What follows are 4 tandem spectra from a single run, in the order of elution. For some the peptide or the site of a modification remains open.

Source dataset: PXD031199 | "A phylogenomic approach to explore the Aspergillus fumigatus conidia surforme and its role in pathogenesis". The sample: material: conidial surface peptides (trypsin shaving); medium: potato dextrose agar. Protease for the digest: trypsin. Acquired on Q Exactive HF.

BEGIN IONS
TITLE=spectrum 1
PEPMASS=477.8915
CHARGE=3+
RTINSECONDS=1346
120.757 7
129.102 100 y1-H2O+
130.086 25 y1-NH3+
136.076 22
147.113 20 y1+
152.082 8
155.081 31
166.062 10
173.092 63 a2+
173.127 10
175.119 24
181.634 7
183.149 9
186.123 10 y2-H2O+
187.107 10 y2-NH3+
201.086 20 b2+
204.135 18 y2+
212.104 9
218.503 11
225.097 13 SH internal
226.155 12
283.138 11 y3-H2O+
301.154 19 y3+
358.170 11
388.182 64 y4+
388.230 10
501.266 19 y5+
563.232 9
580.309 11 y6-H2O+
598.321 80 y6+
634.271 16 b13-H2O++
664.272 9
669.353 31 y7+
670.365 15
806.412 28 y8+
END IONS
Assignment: AESNSHHAPLSD(-h2o)GK 0.90
Modified residues: dehydration on D12
Calculated mass: 1430.6539 Da
Share of listed intensity explained: 72%
Residues whose order the peaks leave open: A1-E2, S3-H6

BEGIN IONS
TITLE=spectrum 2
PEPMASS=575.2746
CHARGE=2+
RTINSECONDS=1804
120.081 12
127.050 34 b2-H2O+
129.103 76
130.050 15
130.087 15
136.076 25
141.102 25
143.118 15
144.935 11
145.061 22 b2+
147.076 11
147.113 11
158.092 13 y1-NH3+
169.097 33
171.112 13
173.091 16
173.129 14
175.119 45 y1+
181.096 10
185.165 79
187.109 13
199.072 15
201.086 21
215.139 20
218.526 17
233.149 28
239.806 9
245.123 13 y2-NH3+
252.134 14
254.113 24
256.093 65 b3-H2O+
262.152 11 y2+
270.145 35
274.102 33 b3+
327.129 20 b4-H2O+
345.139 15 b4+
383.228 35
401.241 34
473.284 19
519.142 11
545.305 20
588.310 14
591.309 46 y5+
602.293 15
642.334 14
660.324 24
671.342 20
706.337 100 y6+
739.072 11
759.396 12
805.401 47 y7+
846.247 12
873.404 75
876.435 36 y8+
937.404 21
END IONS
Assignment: GSEAVDS(fo)TLSR 0.50; alternatively GSEAVDST(fo)LSR 0.40
Localization is not certain.
Source protein: Uncharacterized protein (NFIA_059970, A1DPC0)
Residues: 398-408

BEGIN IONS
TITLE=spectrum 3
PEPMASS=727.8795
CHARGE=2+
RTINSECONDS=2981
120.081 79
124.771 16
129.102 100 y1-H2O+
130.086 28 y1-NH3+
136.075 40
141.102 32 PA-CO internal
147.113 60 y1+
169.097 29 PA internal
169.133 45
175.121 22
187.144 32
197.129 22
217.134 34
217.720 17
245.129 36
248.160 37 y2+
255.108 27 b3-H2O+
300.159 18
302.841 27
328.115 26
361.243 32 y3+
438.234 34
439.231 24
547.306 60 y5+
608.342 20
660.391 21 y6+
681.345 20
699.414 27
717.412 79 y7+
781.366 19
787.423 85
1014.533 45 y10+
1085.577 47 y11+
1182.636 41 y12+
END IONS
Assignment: ASNPAD(-h2o)SLGLGELTK 0.85
Modified residues: dehydration on D6
Calculated mass: 1453.7413 Da
Share of listed intensity explained: 50%
Residues whose order the peaks leave open: A1-N3, D6-L8, G11-E12

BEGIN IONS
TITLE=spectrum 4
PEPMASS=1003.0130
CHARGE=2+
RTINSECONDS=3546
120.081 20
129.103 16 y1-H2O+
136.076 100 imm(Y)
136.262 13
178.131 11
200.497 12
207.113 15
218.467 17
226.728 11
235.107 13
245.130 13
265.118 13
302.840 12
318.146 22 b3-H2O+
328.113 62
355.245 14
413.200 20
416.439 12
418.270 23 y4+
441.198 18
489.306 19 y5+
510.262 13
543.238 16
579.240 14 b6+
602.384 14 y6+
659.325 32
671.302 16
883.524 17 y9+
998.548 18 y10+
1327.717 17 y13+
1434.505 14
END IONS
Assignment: ATYAGDVTDIDE(-h2o)GILAGTLK 0.30; alternatively ATYAGDVTDID(-h2o)EGILAGTLK 0.05
Localization is not certain.